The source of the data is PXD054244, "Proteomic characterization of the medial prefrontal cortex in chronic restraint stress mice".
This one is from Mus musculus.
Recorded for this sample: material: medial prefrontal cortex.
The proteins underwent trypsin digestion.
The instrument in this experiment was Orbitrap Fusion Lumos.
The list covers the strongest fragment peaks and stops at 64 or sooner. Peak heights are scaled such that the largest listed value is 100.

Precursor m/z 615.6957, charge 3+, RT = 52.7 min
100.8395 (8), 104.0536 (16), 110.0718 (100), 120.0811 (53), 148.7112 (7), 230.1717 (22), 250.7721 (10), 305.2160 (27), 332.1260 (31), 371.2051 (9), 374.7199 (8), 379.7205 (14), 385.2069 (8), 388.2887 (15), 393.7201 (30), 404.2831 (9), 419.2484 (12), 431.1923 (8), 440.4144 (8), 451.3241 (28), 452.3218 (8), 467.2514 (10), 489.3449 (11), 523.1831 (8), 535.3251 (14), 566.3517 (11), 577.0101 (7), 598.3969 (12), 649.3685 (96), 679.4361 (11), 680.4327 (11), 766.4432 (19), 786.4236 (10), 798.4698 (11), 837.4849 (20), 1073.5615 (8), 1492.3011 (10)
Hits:
* [+304.2071]-VFTNAMVVLDK[+304.2071] | 90%
Mods: a TMTpro tag on the N-terminus and a TMTpro tag on K11; Chemical formula: C72[13C]14H143N15[15N]4O22S; Precursor mass error: -4.0 ppm; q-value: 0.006; Protein match: Ras-specific guanine nucleotide-releasing factor 1 (Rasgrf1, P27671); Position in protein: 671-681; Taxon: Mus musculus; Neutral mass: 1844.065 Da
Peak identities: 104.0536: imm. M, 120.0811: imm. F, 305.2160: whole tag, 404.2831: b1, 451.3241: y1, 566.3517: y2, 679.4361: y3, 766.4432: b4, 837.4849: b5